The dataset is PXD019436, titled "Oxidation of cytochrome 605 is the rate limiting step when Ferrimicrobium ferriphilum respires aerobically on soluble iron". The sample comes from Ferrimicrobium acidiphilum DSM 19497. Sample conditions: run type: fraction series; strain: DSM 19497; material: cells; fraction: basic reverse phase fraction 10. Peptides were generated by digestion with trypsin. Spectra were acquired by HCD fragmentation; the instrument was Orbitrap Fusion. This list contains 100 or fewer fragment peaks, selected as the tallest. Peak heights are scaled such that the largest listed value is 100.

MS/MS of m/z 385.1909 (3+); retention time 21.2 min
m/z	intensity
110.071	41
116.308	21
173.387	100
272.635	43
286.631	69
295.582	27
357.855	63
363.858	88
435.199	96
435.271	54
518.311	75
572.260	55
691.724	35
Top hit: RYDHM[Oxidation]LFR, 90%
Elemental formula: C51H76N16O13S
Error: +0.9 ppm
Backbone bonds with an ion: 3 of 7
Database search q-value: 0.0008
From protein: Phosphoribosylformylglycinamidine synthase subunit PurL (purL, A0A0D8FVE9)
Location: 424-431
Species: Ferrimicrobium acidiphilum
Order not shown by the fragments: R1-D3, L6-R8
Annotation:
* 435.271 = y3
* 435.199 = b3
* 572.260 = b4
* 286.631 = b4++
* 518.311 = y4-CH4SO
* 363.858 = precursor-CH4SO+++
* 110.071 = H immonium